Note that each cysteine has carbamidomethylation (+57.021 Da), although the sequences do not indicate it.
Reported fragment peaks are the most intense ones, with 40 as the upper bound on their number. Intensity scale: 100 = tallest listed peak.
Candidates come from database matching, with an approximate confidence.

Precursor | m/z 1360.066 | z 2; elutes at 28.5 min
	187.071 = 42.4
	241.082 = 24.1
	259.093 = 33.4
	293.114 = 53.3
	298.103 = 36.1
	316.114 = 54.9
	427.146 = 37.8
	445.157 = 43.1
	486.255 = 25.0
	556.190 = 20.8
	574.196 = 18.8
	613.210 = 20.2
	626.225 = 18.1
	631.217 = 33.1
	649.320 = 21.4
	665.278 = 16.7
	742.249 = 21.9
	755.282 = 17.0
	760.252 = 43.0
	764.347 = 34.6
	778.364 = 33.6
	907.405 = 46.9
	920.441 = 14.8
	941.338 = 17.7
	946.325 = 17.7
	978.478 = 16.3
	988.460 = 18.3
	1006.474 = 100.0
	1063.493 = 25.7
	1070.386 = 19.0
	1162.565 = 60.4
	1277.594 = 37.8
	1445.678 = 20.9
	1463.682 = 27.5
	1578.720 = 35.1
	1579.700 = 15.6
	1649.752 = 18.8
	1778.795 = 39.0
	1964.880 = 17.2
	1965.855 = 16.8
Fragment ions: {"b(8)": 1006.474, "b(10)": 1162.565, "internal DAE": 316.114, "y(2)-18": 293.114, "b(7)": 907.405, "internal EGEE": 445.157, "internal DA": 187.071, "b(16)": 1778.795, "b(11)": 1277.594, "internal DAE-18": 298.103, "b(14)": 1578.720, "b(6)": 778.364, "internal EE": 259.093, "b(13)": 1463.682, "b(9)": 1063.493, "b(4)": 486.255, "internal EE-18": 241.082, "b(5)": 649.320, "b(13)-18": 1445.678, "y(9)": 1070.386, "b(15)": 1649.752, "b(8)-18": 988.460, "y(5)": 626.225, "y(8)": 941.338, "b(18)": 1964.880, "y(6)": 755.282, "a(8)": 978.478}
Proposed sequence: LEKDYEEVGVDSVDAEGEEEGEEY - very high, 99%
Share of listed intensity explained: 74% | Backbone bonds with an ion: 14 of 23 | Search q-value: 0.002 | Precursor neutral mass: 2718.117 Da | Termini: one end was not made by the enzyme | Residues the ladder does not order: L1-D4, S12-V13, G17-E18, E20-Y24

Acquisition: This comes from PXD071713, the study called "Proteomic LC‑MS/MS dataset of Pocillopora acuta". The sample is from Pocillopora acuta. Recorded for this sample: material: whole larvae (pool of 10); time: planula larva. Digestion protease: trypsin. Spectra from Q Exactive HF, fragmentation method HCD.